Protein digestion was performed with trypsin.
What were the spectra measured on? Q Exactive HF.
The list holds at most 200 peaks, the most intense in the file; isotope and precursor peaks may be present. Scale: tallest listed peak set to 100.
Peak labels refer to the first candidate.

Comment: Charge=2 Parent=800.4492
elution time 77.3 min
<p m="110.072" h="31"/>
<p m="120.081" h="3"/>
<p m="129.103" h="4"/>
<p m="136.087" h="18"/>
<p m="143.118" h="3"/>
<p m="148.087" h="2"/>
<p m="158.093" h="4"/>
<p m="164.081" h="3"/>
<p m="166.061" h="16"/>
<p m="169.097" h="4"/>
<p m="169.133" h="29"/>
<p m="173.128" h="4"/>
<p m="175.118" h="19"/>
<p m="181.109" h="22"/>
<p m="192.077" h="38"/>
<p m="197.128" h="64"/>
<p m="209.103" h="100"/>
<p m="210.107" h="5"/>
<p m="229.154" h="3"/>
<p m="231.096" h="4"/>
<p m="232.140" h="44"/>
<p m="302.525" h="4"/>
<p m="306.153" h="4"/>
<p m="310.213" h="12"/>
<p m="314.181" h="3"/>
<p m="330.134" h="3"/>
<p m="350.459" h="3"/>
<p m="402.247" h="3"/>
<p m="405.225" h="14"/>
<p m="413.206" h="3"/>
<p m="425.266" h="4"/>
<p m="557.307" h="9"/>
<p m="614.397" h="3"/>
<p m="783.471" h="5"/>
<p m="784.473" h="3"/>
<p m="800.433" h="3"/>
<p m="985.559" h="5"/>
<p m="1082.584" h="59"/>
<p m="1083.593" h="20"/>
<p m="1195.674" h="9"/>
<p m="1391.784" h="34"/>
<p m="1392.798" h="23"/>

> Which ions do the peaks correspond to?
175.118 y1 | 232.140 y2 | 557.307 y5 | 783.471 y7 | 1082.584 y10 | 1195.674 y11 | 1391.784 y13 | 209.103 b2 | 306.153 b3 | 405.225 b4 | 158.093 y1-NH3 | 181.109 a2 | 169.133 internal PV-CO | 197.128 internal PV | 310.213 internal PVI | 413.206 internal IPSD | 110.072 imm H | 210.107 b2 M+1 | 784.473 y7 M+1 | 1083.593 y10 M+1 | 1392.798 y13 M+1

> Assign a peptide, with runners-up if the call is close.
* AHPVIPSDLLPLDGR, 0.99

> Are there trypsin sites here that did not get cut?
No.